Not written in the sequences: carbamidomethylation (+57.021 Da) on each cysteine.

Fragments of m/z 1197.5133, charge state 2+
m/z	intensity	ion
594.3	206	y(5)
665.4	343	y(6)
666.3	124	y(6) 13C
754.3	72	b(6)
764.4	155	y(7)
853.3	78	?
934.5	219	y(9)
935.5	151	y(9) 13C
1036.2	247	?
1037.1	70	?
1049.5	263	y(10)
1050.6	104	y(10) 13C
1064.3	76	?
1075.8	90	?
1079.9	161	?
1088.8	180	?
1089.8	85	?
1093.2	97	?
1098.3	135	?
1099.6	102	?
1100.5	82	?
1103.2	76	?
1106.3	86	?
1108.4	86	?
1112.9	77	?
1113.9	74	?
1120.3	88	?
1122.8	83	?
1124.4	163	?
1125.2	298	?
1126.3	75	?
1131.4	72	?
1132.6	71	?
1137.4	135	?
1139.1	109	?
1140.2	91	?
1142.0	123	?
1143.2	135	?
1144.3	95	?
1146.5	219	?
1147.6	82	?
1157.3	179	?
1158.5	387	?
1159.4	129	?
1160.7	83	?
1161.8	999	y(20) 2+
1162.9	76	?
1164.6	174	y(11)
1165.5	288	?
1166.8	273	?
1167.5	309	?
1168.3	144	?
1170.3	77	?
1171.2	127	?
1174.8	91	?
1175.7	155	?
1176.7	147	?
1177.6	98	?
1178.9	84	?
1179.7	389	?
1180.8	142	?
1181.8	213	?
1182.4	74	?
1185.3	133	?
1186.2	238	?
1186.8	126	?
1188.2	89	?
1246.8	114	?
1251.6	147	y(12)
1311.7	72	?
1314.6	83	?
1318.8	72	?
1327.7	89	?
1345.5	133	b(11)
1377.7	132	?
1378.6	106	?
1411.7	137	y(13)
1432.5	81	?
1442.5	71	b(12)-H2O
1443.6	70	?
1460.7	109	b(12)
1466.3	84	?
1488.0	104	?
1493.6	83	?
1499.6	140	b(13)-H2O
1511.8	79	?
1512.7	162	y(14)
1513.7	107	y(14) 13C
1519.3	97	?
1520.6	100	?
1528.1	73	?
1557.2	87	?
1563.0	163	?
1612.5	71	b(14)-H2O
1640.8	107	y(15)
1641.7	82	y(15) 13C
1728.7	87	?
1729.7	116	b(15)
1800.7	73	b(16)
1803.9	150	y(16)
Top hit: AGM(ox)EWYQTCSN(deam)N(deam)GLVAGFQSR - secure
PTMs: oxidation on M3, deamidation on N11 and deamidation on N12 | Formula: C101H148N28O36S2 | Theoretical neutral mass: 2393.0052 Da | Matched intensity: 32% | Organism: Homo sapiens | Precursor neutral mass: 2393.012 Da | Order not shown by the fragments: G2-W5, G13-L14, G17-R21

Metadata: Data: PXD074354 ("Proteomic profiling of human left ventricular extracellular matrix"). The material is from Homo sapiens. Sample conditions: material: decellularized left ventricular extracellular matrix (pooled). Digestion: trypsin. The mass spectrometer used was LTQ Orbitrap, with CID as the fragmentation method. Low-resolution MS/MS; allow 0.5 m/z on fragment masses.